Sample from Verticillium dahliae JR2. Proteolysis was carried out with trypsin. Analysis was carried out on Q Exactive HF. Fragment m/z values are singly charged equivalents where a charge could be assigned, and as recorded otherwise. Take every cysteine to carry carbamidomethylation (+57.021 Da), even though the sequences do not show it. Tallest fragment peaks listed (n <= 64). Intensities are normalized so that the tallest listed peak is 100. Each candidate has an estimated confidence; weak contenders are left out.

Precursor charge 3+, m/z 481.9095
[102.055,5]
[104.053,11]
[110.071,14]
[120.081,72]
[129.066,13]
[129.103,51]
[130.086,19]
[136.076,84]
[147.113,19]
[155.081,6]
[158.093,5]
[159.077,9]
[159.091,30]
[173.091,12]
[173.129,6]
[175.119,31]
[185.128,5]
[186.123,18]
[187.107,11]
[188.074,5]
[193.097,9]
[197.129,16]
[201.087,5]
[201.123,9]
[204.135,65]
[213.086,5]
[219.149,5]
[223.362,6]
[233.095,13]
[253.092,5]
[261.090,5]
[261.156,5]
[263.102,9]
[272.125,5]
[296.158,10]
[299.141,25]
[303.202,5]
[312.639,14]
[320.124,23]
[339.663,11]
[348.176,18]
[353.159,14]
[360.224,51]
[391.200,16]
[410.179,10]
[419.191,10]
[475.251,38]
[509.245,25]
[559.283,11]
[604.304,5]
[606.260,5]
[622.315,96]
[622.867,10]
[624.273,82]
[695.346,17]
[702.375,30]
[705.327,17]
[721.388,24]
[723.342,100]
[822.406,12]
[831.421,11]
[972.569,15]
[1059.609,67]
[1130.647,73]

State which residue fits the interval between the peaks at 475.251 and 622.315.
A residue mass of 147.068, that of phenylalanine (F), matches the observed gap of 147.064.

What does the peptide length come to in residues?
It contains 15 residues.

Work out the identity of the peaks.
y1 +K (147.113), y2 +G (204.135), y3 +V (303.202), y4 +G (360.224), y5 +D (475.251), y6 +F (622.315), y7 +V (721.388), b2 +TG (159.077), b4 +GH (353.159), b5 +G (410.179), b6 +V (509.245), b7 +D (624.273), b7++ (312.639), b8 +V (723.342), b9 +V (822.406), y1-H2O (129.103), y1-NH3 (130.086), y2-H2O (186.123), y2-NH3 (187.107), y6-H2O (604.304), b7-H2O (606.260), b8-H2O (705.327), a8 (695.346), internal-FD (263.102), internal-GVD (272.125), internal-FDG (320.124), internal-VFDG (419.191), Imm-H (110.071), Imm-F (120.081)

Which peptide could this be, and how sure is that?
TGGHGVDVVFDGVGK [90%]

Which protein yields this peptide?
Probable quinone oxidoreductase (BJF96_g8850, A0A2J8EYR9), residues 215 to 229.

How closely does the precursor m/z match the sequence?
Using the theoretical m/z of 481.9124, one obtains an error of -6.0 ppm.

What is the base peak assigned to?
m/z 723.342 represents b8, namely the first 8 residues (TGGHGVDV), charge 1+.